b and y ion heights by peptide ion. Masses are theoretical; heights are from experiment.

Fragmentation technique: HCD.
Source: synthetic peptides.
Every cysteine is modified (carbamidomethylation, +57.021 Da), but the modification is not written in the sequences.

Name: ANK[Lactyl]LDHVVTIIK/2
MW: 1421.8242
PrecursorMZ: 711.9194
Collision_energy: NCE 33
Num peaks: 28
147.113 89 y1
186.087 21 b2
260.197 78 y2
373.281 11 y3
376.190 3 b6^2
386.203 100 b3
405.266 5 y7^2
425.725 7 b7^2
474.329 31 y4
475.259 4 b8^2
499.287 6 b4
519.321 4 y9^2
525.783 15 b9^2
573.397 21 y5
614.314 5 b5
619.379 25 y10^2
672.465 13 y6
676.401 22 y11^2
751.373 56 b6
809.524 25 y7
850.442 58 b7
924.551 58 y8
949.510 49 b8
1037.635 44 y9
1050.558 57 b9
1163.642 40 b10
1237.751 12 y10
1276.726 19 b11

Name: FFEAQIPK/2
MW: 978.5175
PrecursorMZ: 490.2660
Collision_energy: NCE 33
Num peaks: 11
147.113 15 y1
244.166 100 y2
295.144 19 b2
357.250 13 y3
416.732 2 y7^2
424.187 5 b3
485.308 3 y4
556.345 25 y5
685.388 59 y6
736.366 26 b6
832.456 43 y7

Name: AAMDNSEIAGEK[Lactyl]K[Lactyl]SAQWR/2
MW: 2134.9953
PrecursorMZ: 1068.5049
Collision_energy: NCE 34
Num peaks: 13
143.081 6 b2
175.119 62 y1
361.198 27 y2
389.149 10 b4
489.257 12 y3
560.294 20 y4
647.326 56 y5
847.442 78 y6
1047.558 36 y7
1176.601 13 y8
1233.622 100 y9
1304.659 84 y10
1417.743 25 y11

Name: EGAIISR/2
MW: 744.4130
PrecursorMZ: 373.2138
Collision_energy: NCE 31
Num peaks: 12
175.119 32 y1
187.071 9 b2
258.108 1 b3
262.151 41 y2
280.182 3 y5^2
308.692 1 y6^2
371.193 25 b4
375.235 100 y3
484.277 4 b5
559.356 15 y5
571.309 3 b6
616.378 44 y6

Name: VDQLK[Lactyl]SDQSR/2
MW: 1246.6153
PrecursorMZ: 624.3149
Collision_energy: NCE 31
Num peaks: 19
175.119 49 y1
215.103 14 b2
343.161 51 b3
390.210 25 y3
396.696 5 y6^2
429.714 1 b7^2
453.238 10 y7^2
456.245 10 b4
505.237 17 y4
574.781 2 y9^2
592.269 100 y5
656.361 3 b5
743.393 1 b6
792.385 68 y6
858.420 2 b7
905.469 37 y7
986.479 1 b8
1033.527 10 y8
1148.554 11 y9

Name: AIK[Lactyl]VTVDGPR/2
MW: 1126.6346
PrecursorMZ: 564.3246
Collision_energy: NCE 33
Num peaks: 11
175.119 54 y1
185.128 20 b2
272.172 17 y2
329.193 100 y3
385.245 46 b3
444.220 10 y4
472.264 3 y8^2
543.289 14 y5
644.336 75 y6
743.405 59 y7
943.521 23 y8

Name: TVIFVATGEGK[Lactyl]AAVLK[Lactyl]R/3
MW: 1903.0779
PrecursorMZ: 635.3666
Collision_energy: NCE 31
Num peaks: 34
175.119 63 y1
201.123 81 b2
244.663 2 y3^2
294.197 8 y4^2
314.207 40 b3
365.235 1 y6^2
375.235 34 y2
461.276 18 b4
465.293 10 y7^2
488.319 54 y3
493.803 1 y8^2
560.344 6 b5
586.835 6 y10^2
587.388 56 y4
623.838 1 b12^2
631.381 8 b6
658.425 100 y5
659.356 5 b13^2
672.878 5 y12^2
729.462 91 y6
732.429 3 b7
765.432 1 b15^2
789.451 4 b8
918.493 4 b9
929.578 8 y7
975.515 7 b10
986.599 27 y8
1115.642 2 y9
1172.663 13 y10
1175.631 2 b11
1246.668 3 b12
1273.711 7 y11
1344.748 11 y12
1590.885 1 y14